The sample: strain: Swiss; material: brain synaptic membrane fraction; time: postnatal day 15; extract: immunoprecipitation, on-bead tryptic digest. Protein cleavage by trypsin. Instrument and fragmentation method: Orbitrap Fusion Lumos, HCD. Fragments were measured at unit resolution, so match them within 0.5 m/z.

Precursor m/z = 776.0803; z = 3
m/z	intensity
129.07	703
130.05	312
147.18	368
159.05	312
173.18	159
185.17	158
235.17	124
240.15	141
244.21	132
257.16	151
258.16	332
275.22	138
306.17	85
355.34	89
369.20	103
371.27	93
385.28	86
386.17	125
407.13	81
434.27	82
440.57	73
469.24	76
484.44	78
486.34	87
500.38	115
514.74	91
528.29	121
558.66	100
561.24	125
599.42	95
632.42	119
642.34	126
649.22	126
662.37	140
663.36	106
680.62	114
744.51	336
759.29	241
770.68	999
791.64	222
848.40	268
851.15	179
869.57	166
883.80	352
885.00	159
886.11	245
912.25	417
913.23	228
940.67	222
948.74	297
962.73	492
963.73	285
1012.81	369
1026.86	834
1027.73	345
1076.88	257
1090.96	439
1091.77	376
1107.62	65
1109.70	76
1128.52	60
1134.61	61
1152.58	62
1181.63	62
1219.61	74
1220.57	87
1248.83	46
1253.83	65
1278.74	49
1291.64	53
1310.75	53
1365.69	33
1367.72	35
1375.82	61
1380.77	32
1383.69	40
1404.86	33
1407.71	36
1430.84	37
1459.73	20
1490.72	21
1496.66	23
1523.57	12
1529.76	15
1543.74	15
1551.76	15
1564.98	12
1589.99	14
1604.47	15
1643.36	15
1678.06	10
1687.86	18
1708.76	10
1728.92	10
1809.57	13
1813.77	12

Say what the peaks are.
- 147.18: y1 +K
- 275.22: y2 +Q
- 561.24: y5 +GTQ
- 632.42: y6 +A
- 851.15: y14^2
- 369.20: b3 +RLV
- 185.17: b3^2
- 662.37: b10^2
- 791.64: b12^2 +EE
- 848.40: b13^2 +L
- 883.80: b14^2 +A
- 912.25: b15^2 +G
- 962.73: b16^2 +T
- 642.34: b16^3
- 1026.86: b17^2 +Q
- 1090.96: b18^2 +Q
- 257.16: y2-18
- 258.16: y2-17
- 385.28: y3-18
- 386.17: y3-17
- 486.34: y4-18
- 469.24: a4
- 129.07: a1 or y1-18
- 159.05: imm W

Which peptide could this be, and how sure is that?
RLVQENQWLREELAGTQQK
Estimated confidence: firm